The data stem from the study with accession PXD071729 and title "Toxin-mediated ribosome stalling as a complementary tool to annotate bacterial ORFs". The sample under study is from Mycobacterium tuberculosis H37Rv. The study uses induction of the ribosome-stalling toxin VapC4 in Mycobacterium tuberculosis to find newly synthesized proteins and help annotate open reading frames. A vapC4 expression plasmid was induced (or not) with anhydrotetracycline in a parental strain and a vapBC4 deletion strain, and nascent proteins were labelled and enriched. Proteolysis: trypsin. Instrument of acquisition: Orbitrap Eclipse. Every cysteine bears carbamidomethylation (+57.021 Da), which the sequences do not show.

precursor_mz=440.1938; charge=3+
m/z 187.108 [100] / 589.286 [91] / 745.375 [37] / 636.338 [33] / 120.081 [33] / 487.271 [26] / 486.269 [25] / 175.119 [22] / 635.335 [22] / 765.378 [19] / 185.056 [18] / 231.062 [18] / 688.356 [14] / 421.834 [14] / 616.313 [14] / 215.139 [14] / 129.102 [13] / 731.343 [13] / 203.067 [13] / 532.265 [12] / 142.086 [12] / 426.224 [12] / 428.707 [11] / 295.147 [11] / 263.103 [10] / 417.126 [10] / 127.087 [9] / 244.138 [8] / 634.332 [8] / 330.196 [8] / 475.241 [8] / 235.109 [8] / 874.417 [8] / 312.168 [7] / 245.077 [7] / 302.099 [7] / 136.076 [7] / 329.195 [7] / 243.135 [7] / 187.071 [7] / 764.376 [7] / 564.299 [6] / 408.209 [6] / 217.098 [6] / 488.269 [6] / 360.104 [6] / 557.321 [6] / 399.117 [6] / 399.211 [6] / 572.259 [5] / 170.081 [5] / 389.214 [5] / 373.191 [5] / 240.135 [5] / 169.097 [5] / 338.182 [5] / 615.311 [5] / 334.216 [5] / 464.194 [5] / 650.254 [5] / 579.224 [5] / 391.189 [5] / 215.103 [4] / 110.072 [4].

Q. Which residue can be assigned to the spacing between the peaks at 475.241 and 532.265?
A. For a gap of 57.024, the match is glycine (G), with residue mass 57.021.

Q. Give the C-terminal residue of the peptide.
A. Y = tyrosine.

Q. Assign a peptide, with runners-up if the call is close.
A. DVDDEGVGGHRY, 99%

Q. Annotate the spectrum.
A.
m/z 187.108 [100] a2 / 589.286 [91] y5 / 745.375 [37] y7 / 636.338 [33] unassigned / 120.081 [33] unassigned / 487.271 [26] unassigned / 486.269 [25] unassigned / 175.119 [22] unassigned / 635.335 [22] unassigned / 765.378 [19] unassigned / 185.056 [18] unassigned / 231.062 [18] unassigned / 688.356 [14] y6 / 421.834 [14] unassigned / 616.313 [14] unassigned / 215.139 [14] unassigned / 129.102 [13] unassigned / 731.343 [13] unassigned / 203.067 [13] unassigned / 532.265 [12] y4 / 142.086 [12] unassigned / 426.224 [12] unassigned / 428.707 [11] y8-18^2 / 295.147 [11] y5^2 / 263.103 [10] unassigned / 417.126 [10] DDEG internal / 127.087 [9] unassigned / 244.138 [8] unassigned / 634.332 [8] unassigned / 330.196 [8] unassigned / 475.241 [8] y3 / 235.109 [8] unassigned / 874.417 [8] y8 / 312.168 [7] unassigned / 245.077 [7] unassigned / 302.099 [7] DEG internal / 136.076 [7] imm. Y / 329.195 [7] unassigned / 243.135 [7] unassigned / 187.071 [7] unassigned / 764.376 [7] unassigned / 564.299 [6] unassigned / 408.209 [6] GGHR internal / 217.098 [6] unassigned / 488.269 [6] unassigned / 360.104 [6] DDE internal / 557.321 [6] unassigned / 399.117 [6] unassigned / 399.211 [6] unassigned / 572.259 [5] y5-17 / 170.081 [5] unassigned / 389.214 [5] unassigned / 373.191 [5] y7^2 / 240.135 [5] unassigned / 169.097 [5] unassigned / 338.182 [5] y2 / 615.311 [5] unassigned / 334.216 [5] unassigned / 464.194 [5] unassigned / 650.254 [5] unassigned / 579.224 [5] unassigned / 391.189 [5] unassigned / 215.103 [4] b2 / 110.072 [4] imm. H.

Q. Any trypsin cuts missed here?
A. 1 altogether: after R11.